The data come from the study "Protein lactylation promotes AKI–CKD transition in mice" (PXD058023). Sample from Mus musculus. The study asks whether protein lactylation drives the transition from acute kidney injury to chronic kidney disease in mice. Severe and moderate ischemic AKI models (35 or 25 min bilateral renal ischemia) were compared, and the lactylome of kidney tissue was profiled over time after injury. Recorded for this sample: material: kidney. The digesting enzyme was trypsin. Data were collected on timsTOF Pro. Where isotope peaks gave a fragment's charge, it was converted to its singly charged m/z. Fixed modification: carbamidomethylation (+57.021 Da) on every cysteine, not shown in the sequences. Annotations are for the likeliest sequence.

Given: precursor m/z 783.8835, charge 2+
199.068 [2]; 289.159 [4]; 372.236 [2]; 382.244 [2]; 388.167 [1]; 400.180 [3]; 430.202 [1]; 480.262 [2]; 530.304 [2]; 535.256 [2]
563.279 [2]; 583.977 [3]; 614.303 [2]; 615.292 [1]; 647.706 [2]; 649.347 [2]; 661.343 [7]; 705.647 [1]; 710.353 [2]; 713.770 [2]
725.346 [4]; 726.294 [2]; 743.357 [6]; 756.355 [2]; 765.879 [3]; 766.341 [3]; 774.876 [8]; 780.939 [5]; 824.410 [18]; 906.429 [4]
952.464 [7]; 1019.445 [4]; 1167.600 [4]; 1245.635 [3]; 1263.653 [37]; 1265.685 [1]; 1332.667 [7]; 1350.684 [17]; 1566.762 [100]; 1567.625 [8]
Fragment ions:
199.07 → b2-H2O
289.16 → y3
530.30 → y5
615.29 → b5
661.34 → y6
710.35 → y12-H2O 2+
725.35 → b6-H2O
743.36 → b6
774.88 → precursor-H2O 2+
824.41 → y7
906.43 → b7
952.46 → y8
1019.45 → b8-H2O
1263.65 → y10
1332.67 → y11-H2O
1350.68 → y11
1566.76 → precursor
Best candidate: ESSPK[hydroxyisobutyryl]QYMQLGGR 90%
Chemical formula: C66H107N19O23S | Explained intensity: 81% | Backbone bonds with an ion: 7 of 12 | Species: Mus musculus | Observed mass: 1565.752 Da